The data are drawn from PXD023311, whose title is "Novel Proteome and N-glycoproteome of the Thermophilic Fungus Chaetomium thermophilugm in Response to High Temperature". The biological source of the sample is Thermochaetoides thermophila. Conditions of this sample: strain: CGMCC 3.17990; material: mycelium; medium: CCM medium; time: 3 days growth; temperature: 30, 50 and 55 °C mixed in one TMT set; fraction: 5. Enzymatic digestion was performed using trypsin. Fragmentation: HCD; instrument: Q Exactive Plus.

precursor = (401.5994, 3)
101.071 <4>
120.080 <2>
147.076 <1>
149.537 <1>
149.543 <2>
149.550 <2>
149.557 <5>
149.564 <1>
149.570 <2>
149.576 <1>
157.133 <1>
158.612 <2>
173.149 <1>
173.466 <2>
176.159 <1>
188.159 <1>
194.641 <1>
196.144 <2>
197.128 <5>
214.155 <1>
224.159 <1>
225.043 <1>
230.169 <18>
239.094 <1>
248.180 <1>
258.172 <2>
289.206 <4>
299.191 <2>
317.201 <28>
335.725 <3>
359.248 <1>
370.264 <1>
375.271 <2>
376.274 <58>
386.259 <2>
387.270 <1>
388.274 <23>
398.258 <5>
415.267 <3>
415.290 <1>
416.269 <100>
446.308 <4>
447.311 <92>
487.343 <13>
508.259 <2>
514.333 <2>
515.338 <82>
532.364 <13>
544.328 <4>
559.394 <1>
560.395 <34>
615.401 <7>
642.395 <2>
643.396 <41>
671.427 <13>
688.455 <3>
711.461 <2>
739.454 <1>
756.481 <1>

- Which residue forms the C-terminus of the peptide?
  Lysine (K).

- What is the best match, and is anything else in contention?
  1. [TMT6plex]-SVVQLAK[TMT6plex], probability 0.99

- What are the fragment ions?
  m/z 101.071: immonium Q
m/z 224.159: y2(2+)
m/z 230.169: tag ion
m/z 289.206: a1
m/z 317.201: b1
m/z 359.248: y1-NH3
m/z 376.274: y1
m/z 388.274: a2
m/z 398.258: b2-H2O
m/z 416.269: b2
m/z 447.311: y2
m/z 487.343: a3
m/z 515.338: b3
m/z 560.395: y3
m/z 615.401: a4
m/z 643.396: b4
m/z 671.427: y4-NH3
m/z 688.455: y4
m/z 739.454: b5-NH3
m/z 756.481: b5

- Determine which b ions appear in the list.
  b1, b2, b3, b4 and b5.

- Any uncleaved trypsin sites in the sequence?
  Missed sites: 0.